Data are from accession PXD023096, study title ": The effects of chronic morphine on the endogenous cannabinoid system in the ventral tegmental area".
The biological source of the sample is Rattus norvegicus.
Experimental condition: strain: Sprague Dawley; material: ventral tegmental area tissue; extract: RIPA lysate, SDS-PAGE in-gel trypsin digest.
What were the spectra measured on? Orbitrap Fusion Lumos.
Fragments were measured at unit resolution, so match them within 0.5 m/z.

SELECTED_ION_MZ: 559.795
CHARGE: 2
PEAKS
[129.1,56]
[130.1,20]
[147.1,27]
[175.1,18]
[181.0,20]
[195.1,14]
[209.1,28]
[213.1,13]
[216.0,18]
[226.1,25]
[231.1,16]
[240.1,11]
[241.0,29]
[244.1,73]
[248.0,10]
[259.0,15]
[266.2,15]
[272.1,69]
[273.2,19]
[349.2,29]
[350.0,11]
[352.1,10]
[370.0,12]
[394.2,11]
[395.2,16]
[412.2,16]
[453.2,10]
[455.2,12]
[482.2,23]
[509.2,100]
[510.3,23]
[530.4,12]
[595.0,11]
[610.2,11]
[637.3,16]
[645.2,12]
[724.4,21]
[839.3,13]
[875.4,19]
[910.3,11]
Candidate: [Gln->pyro-Glu]-QPADSKPPAPK [very high, 99%]
Calculated monoisotopic mass: 1117.5768 Da; Explained intensity: 57%; Bond coverage: 8 of 10; From protein: Choline O-acetyltransferase (Chat, P32738); Position in protein: 618-628; Residues the ladder does not order: Q1-P2, P8-A9
Identified fragments: [(129.1, "y1-H2O"), (147.1, "y1"), (181.0, "a2"), (209.1, "b2"), (226.1, "y2-H2O"), (244.1, "y2"), (394.2, "y4-H2O"), (395.2, "b4"), (412.2, "y4"), (482.2, "b5"), (509.2, "y5"), (510.3, "y5 isotope"), (610.2, "b6"), (637.3, "y6"), (724.4, "y7"), (839.3, "y8"), (875.4, "b9"), (910.3, "y9")]